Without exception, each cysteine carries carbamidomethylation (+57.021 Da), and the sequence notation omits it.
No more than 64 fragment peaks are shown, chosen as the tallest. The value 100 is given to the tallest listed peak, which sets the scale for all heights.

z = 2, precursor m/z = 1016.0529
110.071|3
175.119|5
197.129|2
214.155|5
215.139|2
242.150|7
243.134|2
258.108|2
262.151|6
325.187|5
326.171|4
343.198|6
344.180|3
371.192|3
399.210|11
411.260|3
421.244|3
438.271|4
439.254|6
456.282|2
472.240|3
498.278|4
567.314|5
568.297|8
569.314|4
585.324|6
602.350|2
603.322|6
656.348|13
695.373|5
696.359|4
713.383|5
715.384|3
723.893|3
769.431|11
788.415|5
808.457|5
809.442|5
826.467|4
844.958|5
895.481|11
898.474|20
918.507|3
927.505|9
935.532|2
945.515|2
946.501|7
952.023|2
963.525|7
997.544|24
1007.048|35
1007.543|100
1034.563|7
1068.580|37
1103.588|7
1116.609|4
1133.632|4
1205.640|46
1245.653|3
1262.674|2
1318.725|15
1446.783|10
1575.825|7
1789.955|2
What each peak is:
175.119 → y1+
262.151 → y2+
399.210 → y3+
498.278 → y4+
569.314 → y5+
656.348 → y6+
769.431 → y7+
898.474 → y8+
997.544 → y9+
1068.580 → y10+
1205.640 → y11+
603.322 → y11++
1318.725 → y12+
1446.783 → y13+
723.893 → y13++
1575.825 → y14+
788.415 → y14++
844.958 → y15++
1789.955 → y16+
895.481 → y16++
952.023 → y17++
242.150 → b2+
343.198 → b3+
456.282 → b4+
585.324 → b5+
713.383 → b6+
826.467 → b7+
963.525 → b8+
1034.563 → b9+
1133.632 → b10+
567.314 → b10++
1262.674 → b11+
715.384 → y13-NH3++
325.187 → b3-H2O+
326.171 → b3-NH3+
438.271 → b4-H2O+
439.254 → b4-NH3+
568.297 → b5-NH3+
695.373 → b6-H2O+
696.359 → b6-NH3+
808.457 → b7-H2O+
809.442 → b7-NH3+
945.515 → b8-H2O+
946.501 → b8-NH3+
1116.609 → b10-NH3+
1245.653 → b11-NH3+
214.155 → a2+
935.532 → a8+
1007.048 → precursor-H2O++
1007.543 → precursor-NH3++
197.129 → internal-LT-H2O
215.139 → internal-LT
243.134 → internal-LE
258.108 → internal-EQ
344.180 → internal-TLE
371.192 → internal-LEQ
472.240 → internal-TLEQ
110.071 → immonium H
Match: QLTLEQLHAVEISAVHSR
Probability correct: 0.99
Calculated mass: 2030.0909 Da; Precursor error: +0.2 ppm; Matched intensity: 95%; Cleavages seen: 17 of 17; Protein's organism: Homo sapiens; Precursor neutral mass: 2030.091 Da; Order not shown by the fragments: none

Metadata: The sample comes from Homo sapiens. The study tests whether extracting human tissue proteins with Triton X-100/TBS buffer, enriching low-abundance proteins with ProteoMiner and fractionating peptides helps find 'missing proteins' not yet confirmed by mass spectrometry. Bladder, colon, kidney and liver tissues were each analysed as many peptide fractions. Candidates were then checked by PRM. Recorded for this sample: material: bladder tissue; method: LC-MS/MS, Q Exactive HF. For digestion, trypsin was used. The method of fragmentation was HCD.